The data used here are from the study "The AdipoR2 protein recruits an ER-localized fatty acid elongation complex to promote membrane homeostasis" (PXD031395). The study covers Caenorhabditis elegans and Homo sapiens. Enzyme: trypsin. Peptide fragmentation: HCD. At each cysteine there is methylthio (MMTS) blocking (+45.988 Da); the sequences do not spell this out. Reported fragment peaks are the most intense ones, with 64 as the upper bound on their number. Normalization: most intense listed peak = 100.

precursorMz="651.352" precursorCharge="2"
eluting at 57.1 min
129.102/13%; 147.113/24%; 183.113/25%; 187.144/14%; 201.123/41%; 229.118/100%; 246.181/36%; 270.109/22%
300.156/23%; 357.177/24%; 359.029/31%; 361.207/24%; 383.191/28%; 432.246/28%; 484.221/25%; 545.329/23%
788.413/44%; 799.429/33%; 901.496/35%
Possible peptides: {"LDATLNELADVK": 0.99}
Monoisotopic mass: 1300.6874 Da
Matched intensity: 75%
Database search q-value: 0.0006
Protein: Protein disulfide-isomerase 1 (pdi-1, Q17967)
Location: 421-432
Taxon: Caenorhabditis elegans
Residues whose order the peaks leave open: L1-D2, N6-E7
Ions assigned: {"y1-H2O": 129.102, "y1": 147.113, "a2": 201.123, "b2": 229.118, "y2": 246.181, "b3": 300.156, "internal LNE": 357.177, "y3": 361.207, "b4-H2O": 383.191, "y4": 432.246, "y5": 545.329, "y7": 788.413, "y8": 901.496}